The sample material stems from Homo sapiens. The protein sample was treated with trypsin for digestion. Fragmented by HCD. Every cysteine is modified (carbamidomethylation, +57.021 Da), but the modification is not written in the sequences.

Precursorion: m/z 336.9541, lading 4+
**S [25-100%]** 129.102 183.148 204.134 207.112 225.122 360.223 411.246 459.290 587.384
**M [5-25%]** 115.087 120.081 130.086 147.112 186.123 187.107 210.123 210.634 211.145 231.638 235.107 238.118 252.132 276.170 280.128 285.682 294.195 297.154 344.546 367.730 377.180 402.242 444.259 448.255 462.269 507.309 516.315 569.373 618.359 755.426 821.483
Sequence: NAKPLSFKVGVGK
Certainty: very high
Other contenders: none
PTMs: none | Elemental formula: C62H105N17O16 | Monoisotopic mass: 1343.7925 Da | Matched intensity: 77% | Bonds covered: 8 of 12 | Source protein: Peptidyl-prolyl cis-trans isomerase FKBP3 (FKBP3, Q00688) | Protein positions: 158-170 | Neutral mass: 1343.787 Da | Order not shown by the fragments: N1-K3, P4-L5, G10-V11
Explained peaks: 147.11 y1 | 204.13 y2 | 360.22 y4 | 459.29 y5 | 587.38 y6 | 294.20 y6(2+) | 367.73 y7(2+) | 821.48 y8 | 411.25 y8(2+) | 516.32 y10(2+) | 344.55 y10(3+) | 129.10 y1-H2O | 130.09 y1-NH3 | 186.12 y2-H2O | 187.11 y2-NH3 | 285.68 y6-NH3(2+) | 402.24 y8-H2O(2+) | 507.31 y10-H2O(2+) | 297.15 b3-NH3 | 183.15 internal PL-CO | 207.11 internal SF-CO | 211.15 internal PL | 235.11 internal SF | 276.17 internal FK | 462.27 internal SFKV | 120.08 imm F